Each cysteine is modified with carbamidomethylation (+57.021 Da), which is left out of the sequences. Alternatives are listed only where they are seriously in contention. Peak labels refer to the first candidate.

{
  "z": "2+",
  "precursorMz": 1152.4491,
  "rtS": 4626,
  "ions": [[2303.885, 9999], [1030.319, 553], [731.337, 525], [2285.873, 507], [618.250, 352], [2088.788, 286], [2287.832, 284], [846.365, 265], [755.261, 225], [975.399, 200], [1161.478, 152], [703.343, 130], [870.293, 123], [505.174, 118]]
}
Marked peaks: 755.261 is y6 | 870.293 is y7 +D | 1030.319 is y8 +C | 2088.788 is y16 | 505.174 is b4 | 618.250 is b5 +L | 731.337 is b6 +L | 846.365 is b7 +D | 975.399 is b8 +E | 1161.478 is b9 +W | 703.343 is a6 | 2303.885 is prec
Shortlist:
1. SQECLLDEWICDGEM[+15.9949]DCK [near certain]
Mods: oxidation on M15; Elemental formula: C92H142N24O37S4; Explained intensity: 94%; Bond coverage: 10 of 17; Order not shown by the fragments: S1-Q2, E3-C4, G13-K18

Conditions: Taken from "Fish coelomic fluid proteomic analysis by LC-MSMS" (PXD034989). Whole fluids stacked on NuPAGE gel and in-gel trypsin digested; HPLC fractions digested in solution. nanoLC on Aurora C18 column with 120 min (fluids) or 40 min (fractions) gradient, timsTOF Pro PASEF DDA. The peptides result from digestion with trypsin. Data were collected on timsTOF Pro.